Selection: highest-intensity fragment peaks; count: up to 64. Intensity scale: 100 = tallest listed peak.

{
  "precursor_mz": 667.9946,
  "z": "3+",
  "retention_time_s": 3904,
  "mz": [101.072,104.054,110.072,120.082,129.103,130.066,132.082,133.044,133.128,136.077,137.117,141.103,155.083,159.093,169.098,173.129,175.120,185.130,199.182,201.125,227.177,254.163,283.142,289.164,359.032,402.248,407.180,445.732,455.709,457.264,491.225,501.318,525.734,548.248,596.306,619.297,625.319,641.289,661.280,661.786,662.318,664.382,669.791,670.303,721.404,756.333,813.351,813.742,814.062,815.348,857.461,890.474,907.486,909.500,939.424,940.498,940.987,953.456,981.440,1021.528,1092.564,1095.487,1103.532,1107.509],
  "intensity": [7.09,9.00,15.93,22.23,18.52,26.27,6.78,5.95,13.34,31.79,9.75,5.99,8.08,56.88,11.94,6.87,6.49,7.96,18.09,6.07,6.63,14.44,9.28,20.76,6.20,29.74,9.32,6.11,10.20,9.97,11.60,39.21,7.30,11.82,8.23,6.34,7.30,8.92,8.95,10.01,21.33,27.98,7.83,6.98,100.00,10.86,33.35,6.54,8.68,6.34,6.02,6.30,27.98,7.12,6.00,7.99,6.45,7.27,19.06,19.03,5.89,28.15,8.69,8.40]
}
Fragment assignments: 175.120 (y1 +R) | 289.164 (y3 +GG) | 402.248 (y4 +L) | 501.318 (y5 +V) | 664.382 (y6 +Y) | 721.404 (y7 +G) | 907.486 (y8 +W) | 1021.528 (y9 +N) | 1092.564 (y10 +A) | 254.163 (b2 +RP) | 596.306 (b6) | 756.333 (b7 +C[+57.0215]) | 813.351 (b8 +G) | 407.180 (b8(2+)) | 455.709 (b9(2+) +P) | 981.440 (b10 +A) | 491.225 (b10(2+)) | 1095.487 (b11 +N) | 548.248 (b11(2+)) | 641.289 (b12(2+) +W) | 669.791 (b13(2+) +G) | 445.732 (y8-NH3(2+)) | 661.280 (b13-NH3(2+)) | 953.456 (a10) | 662.318 (precursor-NH3(3+)) | 141.103 (internal-PA-CO) | 155.083 (internal-PG) | 169.098 (internal-PA) | 283.142 (internal-PAN) | 104.054 (imm(M)) | 133.044 (imm(C(cam))) | 136.077 (imm(Y)) | 159.093 (imm(W)) | 661.786 (b13-NH3(2+)+i)
Shortlist:
1. RPGPGMC[+57.0215]GPANWGYVLGGR (0.99)
PTMs: carbamidomethylation on C7 | Calculated monoisotopic mass: 2000.9462 Da | Precursor error: +7.9 ppm | Bonds covered: 13 of 18 | Protein match: ER degradation-enhancing alpha-mannosidase-like protein 1 (EDEM1, Q92611) | Protein positions: 89-107 | Organism: Homo sapiens | Observed mass: 2000.962 Da | Order not shown by the fragments: R1-P2, G3-M6

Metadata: The sample under study is from Homo sapiens. Recorded for this sample: extract: whole proteome; method: triplex SILAC (light/medium/heavy), basic reversed-phase fractionation, Q Exactive; silac mix: light DMSO, medium lenalidomide 1 uM, heavy lenalidomide 10 uM; fraction: 22. Digested with trypsin. Note that fragmentation was by HCD.